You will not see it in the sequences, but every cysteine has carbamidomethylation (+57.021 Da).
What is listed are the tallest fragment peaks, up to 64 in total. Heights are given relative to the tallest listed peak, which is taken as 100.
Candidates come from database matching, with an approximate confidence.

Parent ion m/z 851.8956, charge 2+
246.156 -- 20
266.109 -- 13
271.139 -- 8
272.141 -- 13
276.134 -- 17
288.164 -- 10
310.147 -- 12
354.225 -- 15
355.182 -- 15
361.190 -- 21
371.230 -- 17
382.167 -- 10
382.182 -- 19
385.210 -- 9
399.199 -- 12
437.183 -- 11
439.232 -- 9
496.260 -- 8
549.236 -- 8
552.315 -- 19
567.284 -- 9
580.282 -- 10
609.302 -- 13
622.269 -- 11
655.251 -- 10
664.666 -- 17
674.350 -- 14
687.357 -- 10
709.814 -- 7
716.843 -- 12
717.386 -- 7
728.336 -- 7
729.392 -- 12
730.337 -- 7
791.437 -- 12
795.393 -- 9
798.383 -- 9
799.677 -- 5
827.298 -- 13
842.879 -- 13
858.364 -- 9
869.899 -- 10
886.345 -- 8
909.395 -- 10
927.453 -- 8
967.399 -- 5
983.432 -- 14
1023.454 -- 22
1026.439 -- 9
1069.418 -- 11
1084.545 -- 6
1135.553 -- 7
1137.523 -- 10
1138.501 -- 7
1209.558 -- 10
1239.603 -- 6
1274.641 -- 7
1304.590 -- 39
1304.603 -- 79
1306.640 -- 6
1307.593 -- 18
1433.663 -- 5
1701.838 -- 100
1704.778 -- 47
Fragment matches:
246.16 → y2
361.19 → y3
1304.60 → y12
716.84 → y13++
271.14 → b4
399.20 → b5
496.26 → b6
567.28 → b7
795.39 → b9
382.17 → b5-NH3
909.40 → b10-NH3
842.88 → precursor-H2O++
Interpretation: AGAAQPAIDMGVEMN[Deamidated]AR [tentative, 60%]
Neutral mass: 1701.777 Da

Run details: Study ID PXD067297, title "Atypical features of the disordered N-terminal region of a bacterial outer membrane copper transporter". The analysed material came from Caulobacter vibrioides NA1000. Sample details: strain: NA1000; medium: PYE. The protein sample was treated with trypsin for digestion. The instrument in this experiment was timsTOF Pro.